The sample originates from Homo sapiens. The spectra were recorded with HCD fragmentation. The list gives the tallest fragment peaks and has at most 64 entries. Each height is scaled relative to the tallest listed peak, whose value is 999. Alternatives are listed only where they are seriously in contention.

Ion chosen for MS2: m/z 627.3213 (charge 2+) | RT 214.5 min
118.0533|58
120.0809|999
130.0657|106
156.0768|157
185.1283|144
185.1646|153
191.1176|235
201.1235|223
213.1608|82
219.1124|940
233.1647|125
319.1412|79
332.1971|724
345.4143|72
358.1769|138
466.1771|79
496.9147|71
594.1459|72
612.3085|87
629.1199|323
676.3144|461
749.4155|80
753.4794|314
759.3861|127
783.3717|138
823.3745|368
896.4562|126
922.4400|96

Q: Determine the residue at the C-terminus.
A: Histidine, written H.

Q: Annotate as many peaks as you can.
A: 120.08 is Imm-F | 156.08 is y_1 | 185.13 is internal AL | 185.16 is internal LV-CO | 191.12 is a_2 | 213.16 is internal LV | 219.11 is b_2 | 319.14 is y_2 | 332.20 is b_3 | 358.18 is internal PLM[Oxidation] | 466.18 is y_3 | 676.31 is y_5 | 759.39 is y_6-CH4SO | 823.37 is y_6 | 922.44 is y_7

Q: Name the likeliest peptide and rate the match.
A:
- FALVFPLM[Oxidation]YH - 99%